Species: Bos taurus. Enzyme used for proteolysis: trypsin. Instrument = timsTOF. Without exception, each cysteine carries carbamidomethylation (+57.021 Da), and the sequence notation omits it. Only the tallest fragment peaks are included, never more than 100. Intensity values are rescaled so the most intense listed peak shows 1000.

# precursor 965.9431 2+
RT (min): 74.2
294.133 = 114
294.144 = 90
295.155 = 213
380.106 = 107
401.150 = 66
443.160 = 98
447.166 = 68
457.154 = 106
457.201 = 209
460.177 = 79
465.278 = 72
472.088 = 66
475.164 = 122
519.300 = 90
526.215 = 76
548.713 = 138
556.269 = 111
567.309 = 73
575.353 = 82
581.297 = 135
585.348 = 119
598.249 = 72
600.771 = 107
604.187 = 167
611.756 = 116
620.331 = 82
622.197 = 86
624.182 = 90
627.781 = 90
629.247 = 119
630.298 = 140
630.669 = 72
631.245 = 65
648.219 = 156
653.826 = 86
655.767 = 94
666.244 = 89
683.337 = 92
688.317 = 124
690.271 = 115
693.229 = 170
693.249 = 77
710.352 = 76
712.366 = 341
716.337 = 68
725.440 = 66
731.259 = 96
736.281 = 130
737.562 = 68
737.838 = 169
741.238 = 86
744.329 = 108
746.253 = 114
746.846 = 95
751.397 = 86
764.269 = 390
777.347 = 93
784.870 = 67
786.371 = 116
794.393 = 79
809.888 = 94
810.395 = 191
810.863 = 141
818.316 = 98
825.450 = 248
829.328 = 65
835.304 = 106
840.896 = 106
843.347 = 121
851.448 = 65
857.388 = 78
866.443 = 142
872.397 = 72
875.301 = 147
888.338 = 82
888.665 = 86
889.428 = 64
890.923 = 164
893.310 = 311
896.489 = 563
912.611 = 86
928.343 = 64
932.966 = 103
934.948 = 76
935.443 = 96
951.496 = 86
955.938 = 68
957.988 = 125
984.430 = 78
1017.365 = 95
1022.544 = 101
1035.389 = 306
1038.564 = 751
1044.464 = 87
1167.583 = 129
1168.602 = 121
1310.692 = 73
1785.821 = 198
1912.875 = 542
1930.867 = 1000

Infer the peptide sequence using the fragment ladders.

The neutral mass calculated from the precursor m/z 965.9431 and charge 2+ is 1929.872 Da.

y fragments, read from the C-terminus, starting with one water and one proton (19.018):
y2 294.144: +275.126 = possibly F + Q, or K + M(+15.99)
y3 457.201: +163.057 = Y
y4 556.269: +99.068 = V
y5 712.366: +156.097 = R
y6 825.450: +113.084 = L/I
y7 896.489: +71.039 = A
y9 1038.564: +142.075 = perhaps A + A
From the last y ion up to MH+: 892.31 = an open gap

For the b series, read from the N-terminus and start from a proton (1.007):
b? 475.164: +474.157 = an open gap
b? 622.197: +147.033 = M(+15.99)
b? 693.229: +71.032 = A
b? 764.269: +71.040 = A
b? 893.310: +129.041 = E
b? 1035.389: +142.079 = perhaps A + A

From these steps alone: <474.157>M(ox)AAE<142.079>ALRVY<275.126>. L is written for L/I.

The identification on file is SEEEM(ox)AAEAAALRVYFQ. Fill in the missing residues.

- SEEE: calculated 474.160, observed 474.157
- AA: calculated 142.074, observed 142.079
- FQ: calculated 275.127, observed 275.126
The peptide's calculated mass is 1929.878 Da.

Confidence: 0.99
Marked peaks: 294.144: y2; 447.166: a4; 457.154: b4-H2O; 457.201: y3; 475.164: b4; 556.269: y4; 604.187: b5-H2O; 622.197: b5; 688.317: b13++; 693.229: b6; 712.366: y5; 737.838: b14++; 746.253: b7-H2O; 764.269: b7; 784.870: y14-NH3++; 810.863: b15-NH3++; 825.450: y6; 875.301: b8-H2O; 893.310: b8; 896.489: y7; 1017.365: b10-H2O; 1035.389: b10; 1038.564: y9; 1167.583: y10; 1930.867: parent